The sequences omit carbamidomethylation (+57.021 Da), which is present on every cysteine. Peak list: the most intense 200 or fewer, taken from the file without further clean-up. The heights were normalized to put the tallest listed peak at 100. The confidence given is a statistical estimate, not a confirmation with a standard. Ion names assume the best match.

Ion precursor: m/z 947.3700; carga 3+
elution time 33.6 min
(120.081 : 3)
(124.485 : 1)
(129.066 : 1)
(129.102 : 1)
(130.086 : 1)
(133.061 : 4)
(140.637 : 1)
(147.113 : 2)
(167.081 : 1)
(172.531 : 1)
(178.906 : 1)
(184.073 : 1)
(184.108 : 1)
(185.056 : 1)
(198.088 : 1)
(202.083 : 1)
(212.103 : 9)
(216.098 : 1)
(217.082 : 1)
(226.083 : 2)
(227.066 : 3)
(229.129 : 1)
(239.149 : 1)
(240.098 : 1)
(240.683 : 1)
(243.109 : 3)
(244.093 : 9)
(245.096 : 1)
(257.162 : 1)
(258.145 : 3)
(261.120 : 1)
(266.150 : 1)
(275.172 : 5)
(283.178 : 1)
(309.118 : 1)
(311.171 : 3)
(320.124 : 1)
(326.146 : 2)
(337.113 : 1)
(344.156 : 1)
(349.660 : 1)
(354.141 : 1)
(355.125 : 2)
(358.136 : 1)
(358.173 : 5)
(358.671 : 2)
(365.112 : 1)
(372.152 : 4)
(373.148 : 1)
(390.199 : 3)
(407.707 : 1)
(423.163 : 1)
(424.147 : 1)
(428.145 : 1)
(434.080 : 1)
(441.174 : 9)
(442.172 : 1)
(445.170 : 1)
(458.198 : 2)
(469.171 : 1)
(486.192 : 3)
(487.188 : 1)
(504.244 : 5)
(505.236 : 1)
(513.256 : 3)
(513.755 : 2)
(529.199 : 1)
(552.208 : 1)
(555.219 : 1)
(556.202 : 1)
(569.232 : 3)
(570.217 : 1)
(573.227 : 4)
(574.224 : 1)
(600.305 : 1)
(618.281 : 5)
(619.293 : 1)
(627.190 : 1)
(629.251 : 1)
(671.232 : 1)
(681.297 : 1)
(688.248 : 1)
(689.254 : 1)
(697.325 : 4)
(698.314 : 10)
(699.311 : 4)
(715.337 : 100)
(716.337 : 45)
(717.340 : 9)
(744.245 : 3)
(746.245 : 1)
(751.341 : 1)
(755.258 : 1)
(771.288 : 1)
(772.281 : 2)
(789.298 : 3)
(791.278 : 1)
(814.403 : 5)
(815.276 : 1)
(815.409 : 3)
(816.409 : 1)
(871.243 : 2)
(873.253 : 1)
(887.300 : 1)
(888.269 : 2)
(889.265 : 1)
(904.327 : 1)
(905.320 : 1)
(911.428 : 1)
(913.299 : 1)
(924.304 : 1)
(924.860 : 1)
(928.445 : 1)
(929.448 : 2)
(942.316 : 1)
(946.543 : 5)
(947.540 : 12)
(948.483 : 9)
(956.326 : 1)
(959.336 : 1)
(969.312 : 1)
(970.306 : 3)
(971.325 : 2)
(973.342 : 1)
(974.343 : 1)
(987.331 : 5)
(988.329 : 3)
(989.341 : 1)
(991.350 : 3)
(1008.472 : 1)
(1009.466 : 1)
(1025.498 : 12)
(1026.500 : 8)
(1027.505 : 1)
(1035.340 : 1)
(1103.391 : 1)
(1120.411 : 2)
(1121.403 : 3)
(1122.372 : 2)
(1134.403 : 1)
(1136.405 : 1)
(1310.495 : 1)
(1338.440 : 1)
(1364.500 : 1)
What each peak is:
* 147.113 = y1
* 275.172 = y2
* 390.199 = y3
* 504.244 = y4
* 618.281 = y5
* 715.337 = y6
* 358.173 = y6(2+)
* 814.403 = y7
* 407.707 = y7(2+)
* 928.445 = y8
* 1025.498 = y9
* 513.256 = y9(2+)
* 458.198 = b4
* 573.227 = b5
* 789.298 = b7
* 129.102 = y1-H2O
* 130.086 = y1-NH3
* 257.162 = y2-H2O
* 258.145 = y2-NH3
* 697.325 = y6-H2O
* 698.314 = y6-NH3
* 349.660 = y6-NH3(2+)
* 911.428 = y8-NH3
* 1008.472 = y9-NH3
* 240.098 = b2-NH3
* 354.141 = b3-NH3
* 441.174 = b4-NH3
* 555.219 = b5-H2O
* 556.202 = b5-NH3
* 771.288 = b7-H2O
* 772.281 = b7-NH3
* 229.129 = a2
* 184.073 = int NS-H2O
* 184.108 = int PN-CO
* 202.083 = int NS
* 212.103 = int PN
* 216.098 = int DQ-CO
* 217.082 = int DT
* 243.109 = int QN
* 244.093 = int DQ
* 311.171 = int PNV
* 320.124 = int FGD
* 326.146 = int PNN
* 358.136 = int NDQ
* 445.170 = int QNSD
* 569.232 = int PNNDQ
* 120.081 = F immonium
* 245.096 = int DQ isotope
* 513.755 = y9(2+) isotope
* 574.224 = b5 isotope
* 716.337 = y6 isotope
* 717.340 = y6 2nd isotope
* 815.409 = y7 isotope
* 816.409 = y7 2nd isotope
* 1026.500 = y9 isotope
* 1027.505 = y9 2nd isotope
Leading candidate: QQNSDTDSFGDACDNCPNVPNNDQK 0.98
Modified residues: only the fixed ones
Chemical formula: C110H166N36O49S2
Calculated mass: 2839.1046 Da
Mass error: -5.8 ppm
Matched intensity: 68%
Source protein: Thrombospondin-3 (THBS3, P49746)
Neutral mass: 2839.088 Da
Residues the ladder does not order: Q1-S4, T6-D7, S8-C16

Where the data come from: Origin (species): Homo sapiens. Fragmentation mode: HCD.